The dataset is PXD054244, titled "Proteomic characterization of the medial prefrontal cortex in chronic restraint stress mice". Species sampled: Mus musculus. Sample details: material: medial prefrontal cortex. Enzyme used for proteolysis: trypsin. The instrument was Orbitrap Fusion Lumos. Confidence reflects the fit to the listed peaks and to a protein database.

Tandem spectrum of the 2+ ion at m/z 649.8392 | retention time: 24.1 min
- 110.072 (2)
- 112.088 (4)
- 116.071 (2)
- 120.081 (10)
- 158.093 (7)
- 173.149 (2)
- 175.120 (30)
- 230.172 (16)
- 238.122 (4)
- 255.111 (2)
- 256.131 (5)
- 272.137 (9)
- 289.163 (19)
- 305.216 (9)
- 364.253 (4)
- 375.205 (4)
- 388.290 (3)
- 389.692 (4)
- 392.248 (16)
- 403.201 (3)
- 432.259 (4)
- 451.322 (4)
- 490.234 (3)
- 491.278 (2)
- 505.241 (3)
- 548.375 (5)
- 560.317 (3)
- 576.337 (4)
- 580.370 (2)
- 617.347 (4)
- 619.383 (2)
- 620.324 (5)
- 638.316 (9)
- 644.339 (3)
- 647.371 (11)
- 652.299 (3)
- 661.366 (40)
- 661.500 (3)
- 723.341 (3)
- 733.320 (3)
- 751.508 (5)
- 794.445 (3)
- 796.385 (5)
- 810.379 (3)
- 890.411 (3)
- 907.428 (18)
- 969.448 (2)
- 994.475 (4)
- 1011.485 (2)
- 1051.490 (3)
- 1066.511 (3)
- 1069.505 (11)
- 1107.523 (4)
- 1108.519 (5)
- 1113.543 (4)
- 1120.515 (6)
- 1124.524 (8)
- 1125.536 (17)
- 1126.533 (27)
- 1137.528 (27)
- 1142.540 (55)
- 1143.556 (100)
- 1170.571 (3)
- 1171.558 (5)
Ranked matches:
1) (+304.21)-SPSAFSENR (confidence 99%)
Mods: a TMTpro tag on the N-terminus
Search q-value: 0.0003
Ions assigned: 112.088 -> imm(R-NH3) | 120.081 -> imm(F) | 158.093 -> y1-NH3+ | 175.120 -> y1+ | 238.122 -> internal PSA-H2O | 256.131 -> internal PSA | 272.137 -> y2-NH3+ | 289.163 -> y2+ | 305.216 -> cleaved tag | 364.253 -> a1+ | 392.248 -> b1+ | 403.201 -> internal PSAF | 490.234 -> internal PSAFS | 505.241 -> y4+ | 576.337 -> b3+ | 647.371 -> b4+ | 652.299 -> y5+ | 723.341 -> y6+ | 794.445 -> b5+ | 810.379 -> y7+ | 890.411 -> y8-NH3+ | 907.428 -> y8+ | 1107.523 -> b8-NH3+ | 1108.519 -> b8-NH3+ iso1